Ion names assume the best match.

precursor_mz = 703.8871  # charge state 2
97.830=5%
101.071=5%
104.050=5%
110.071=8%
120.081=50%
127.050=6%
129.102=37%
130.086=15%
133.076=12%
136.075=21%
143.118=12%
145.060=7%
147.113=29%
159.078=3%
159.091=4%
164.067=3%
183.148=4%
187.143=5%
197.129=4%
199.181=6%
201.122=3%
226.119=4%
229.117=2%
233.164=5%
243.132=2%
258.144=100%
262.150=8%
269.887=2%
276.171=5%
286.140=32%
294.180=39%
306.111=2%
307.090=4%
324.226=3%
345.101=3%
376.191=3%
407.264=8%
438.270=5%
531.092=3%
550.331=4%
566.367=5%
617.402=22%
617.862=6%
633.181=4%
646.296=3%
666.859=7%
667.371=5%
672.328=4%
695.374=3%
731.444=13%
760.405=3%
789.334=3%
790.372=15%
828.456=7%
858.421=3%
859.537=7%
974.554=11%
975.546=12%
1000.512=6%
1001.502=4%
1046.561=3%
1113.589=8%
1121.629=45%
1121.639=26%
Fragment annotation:
ion	m/z
y1 +K	147.113
y2 +F	294.180
y3 +L	407.264
y5 +PL	617.402
y6 +N	731.444
y7 +K	859.537
y9 +FD	1121.639
y10(2+) +L	617.862
b2 +D(+57.02)L	286.140
b6	790.372
b8 +PL	1000.512
b9 +L	1113.589
y1-H2O	129.102
y1-NH3	130.086
y2-H2O	276.171
a1	145.060
a2	258.144
prec-NH3(2+)	695.374
PLL internal	324.226
NPLL internal	438.270
imm F	120.081
Putative peptide: D(+57.02)LFDKNPLLFK 0.65; (+57.02)-DLFDKNPLLFK 0.25
Organism: Flavobacterium johnsoniae
Neutral mass: 1405.760 Da

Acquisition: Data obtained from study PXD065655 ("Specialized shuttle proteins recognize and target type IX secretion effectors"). Species: Flavobacterium johnsoniae. Experimental condition: strain: CJ1827 (streptomycin-resistant derivative of ATCC 17061); material: cell lysate; medium: Casitone Yeast Extract (CYE); extract: anti-GFP co-immunoprecipitation after DSSO cross-linking. The digest was prepared with trypsin. Spectrometer: Q Exactive Plus. Charge deconvolution was applied to those fragments whose charge was readable.